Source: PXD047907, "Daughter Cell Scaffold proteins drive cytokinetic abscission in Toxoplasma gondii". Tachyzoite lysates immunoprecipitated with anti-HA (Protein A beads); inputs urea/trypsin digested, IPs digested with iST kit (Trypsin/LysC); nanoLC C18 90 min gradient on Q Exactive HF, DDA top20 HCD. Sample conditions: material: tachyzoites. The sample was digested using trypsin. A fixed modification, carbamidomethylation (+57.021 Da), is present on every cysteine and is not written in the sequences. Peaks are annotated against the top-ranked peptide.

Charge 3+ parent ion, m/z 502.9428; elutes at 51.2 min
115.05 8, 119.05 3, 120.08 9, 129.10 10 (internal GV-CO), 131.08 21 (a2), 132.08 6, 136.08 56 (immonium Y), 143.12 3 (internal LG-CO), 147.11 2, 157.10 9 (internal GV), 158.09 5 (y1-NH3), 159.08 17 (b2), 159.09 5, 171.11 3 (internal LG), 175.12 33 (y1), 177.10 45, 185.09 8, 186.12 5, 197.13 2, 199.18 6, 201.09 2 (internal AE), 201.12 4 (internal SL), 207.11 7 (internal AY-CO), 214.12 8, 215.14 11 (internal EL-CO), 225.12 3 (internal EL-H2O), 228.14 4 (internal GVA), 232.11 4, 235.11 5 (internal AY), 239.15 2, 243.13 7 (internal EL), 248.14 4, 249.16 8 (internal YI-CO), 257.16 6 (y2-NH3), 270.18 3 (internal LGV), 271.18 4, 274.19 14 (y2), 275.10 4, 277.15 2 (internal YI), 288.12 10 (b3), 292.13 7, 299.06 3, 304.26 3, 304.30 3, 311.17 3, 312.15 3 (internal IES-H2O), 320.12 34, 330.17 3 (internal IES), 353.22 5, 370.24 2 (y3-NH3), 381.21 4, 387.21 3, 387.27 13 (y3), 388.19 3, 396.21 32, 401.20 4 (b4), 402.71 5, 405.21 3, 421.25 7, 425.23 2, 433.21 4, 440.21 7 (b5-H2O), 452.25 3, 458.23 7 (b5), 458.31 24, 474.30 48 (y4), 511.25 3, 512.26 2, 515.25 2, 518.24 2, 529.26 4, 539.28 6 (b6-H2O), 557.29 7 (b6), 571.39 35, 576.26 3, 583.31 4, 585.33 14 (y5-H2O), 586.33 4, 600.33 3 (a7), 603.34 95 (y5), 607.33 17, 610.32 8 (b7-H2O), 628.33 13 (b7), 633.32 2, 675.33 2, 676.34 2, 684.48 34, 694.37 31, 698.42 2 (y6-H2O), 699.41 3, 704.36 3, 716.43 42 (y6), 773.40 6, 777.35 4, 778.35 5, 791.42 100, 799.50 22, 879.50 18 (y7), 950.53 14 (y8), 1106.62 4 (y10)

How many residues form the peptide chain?
14 residues.

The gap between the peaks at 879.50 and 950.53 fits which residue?
Here the gap is 71.03, a match for alanine (A) with its residue mass of 71.04.

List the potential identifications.
- SAELGVAYIESLVR - 0.99

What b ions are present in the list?
b2, b3, b4, b5, b6 and b7.